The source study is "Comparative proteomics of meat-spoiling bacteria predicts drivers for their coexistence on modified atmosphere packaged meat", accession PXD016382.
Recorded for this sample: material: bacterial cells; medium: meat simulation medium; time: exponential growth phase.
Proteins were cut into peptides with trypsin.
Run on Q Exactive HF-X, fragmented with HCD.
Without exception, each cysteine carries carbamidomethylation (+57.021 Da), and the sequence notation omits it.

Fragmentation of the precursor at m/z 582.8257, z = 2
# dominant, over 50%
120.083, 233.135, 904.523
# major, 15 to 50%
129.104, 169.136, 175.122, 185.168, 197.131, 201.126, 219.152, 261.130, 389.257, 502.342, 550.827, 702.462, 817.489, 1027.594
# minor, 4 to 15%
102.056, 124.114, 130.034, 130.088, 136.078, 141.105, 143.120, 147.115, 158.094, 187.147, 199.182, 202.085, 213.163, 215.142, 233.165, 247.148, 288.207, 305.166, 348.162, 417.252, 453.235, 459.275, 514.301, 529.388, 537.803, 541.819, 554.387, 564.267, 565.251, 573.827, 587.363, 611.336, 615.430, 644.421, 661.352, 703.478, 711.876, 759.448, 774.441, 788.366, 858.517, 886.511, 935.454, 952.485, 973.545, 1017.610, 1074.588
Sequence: M(ox)LSDSIITIR 99%
Modified residues: oxidation on M1
Molecular formula: C49H89N13O17S
Share of listed intensity explained: 52%
Backbone bonds with an ion: 9 of 9
Organism: Brochothrix thermosphacta
Order not fixed by the main ion series: none
Peak labels: y1-NH3 at 158.094 | y1 at 175.122 | internal IT-CO at 187.147 | b2-CH4SO at 197.131 | internal LS at 201.126 | internal IT at 215.142 | a2 at 233.135 | b2 at 261.130 | y2 at 288.207 | b3 at 348.162 | y3 at 389.257 | y4 at 502.342 | prec-CH4SO²⁺ at 550.827 | prec-H2O²⁺ at 573.827 | y5 at 615.430 | y6 at 702.462 | y7 at 817.489 | y8-H2O at 886.511 | y8 at 904.523 | y9 at 1017.610